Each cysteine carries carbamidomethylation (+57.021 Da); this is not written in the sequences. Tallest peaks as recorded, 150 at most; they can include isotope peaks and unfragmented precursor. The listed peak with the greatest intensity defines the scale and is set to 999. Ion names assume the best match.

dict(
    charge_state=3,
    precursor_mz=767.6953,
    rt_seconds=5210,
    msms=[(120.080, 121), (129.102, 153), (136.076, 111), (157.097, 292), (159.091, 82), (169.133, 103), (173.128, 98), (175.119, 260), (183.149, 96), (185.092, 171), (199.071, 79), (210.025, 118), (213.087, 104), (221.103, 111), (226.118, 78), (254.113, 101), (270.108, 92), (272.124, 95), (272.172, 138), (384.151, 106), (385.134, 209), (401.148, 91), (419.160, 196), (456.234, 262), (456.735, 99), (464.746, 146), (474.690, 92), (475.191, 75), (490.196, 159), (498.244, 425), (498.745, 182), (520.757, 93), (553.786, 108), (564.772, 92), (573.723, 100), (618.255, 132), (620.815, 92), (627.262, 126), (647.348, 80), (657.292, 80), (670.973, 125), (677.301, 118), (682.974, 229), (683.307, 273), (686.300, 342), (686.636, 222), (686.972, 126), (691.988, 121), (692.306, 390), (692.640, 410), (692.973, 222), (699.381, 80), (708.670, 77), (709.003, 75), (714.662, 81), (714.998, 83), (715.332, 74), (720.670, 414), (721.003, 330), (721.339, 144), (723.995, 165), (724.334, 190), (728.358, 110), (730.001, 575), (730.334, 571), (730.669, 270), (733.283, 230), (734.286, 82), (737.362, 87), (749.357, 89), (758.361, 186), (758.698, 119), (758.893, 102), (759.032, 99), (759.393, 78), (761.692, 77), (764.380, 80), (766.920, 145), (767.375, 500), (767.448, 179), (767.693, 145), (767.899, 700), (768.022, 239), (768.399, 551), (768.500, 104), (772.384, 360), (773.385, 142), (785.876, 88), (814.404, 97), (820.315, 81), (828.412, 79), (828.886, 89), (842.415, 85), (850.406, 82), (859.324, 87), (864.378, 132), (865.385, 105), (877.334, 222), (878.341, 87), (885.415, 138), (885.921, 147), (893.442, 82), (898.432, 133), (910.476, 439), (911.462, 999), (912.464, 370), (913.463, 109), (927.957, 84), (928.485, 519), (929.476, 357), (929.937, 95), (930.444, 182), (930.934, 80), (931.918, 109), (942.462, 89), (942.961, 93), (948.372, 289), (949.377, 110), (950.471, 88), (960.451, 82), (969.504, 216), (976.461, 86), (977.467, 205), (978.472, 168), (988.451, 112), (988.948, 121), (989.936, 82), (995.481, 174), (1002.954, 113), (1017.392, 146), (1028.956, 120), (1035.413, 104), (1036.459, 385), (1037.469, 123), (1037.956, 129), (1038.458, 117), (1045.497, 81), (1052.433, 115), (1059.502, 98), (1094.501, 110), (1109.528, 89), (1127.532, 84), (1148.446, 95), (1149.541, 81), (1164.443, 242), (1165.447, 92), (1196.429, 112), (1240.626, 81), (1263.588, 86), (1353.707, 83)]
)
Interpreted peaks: nothing assigned
Ranking: unassigned

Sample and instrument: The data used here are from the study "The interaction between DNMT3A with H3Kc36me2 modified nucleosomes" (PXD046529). Biological source: Homo sapiens. Experimental condition: material: recombinant DNMT3A1 (1-427) in complex with H3Kc36me2 nucleosomes; treatment: EDC/sulfo-NHS cross-linking; extract: gel bands above DNMT3A1 1-427, tryptic digest. The protease used was trypsin. Analysis was carried out on Orbitrap Fusion Lumos.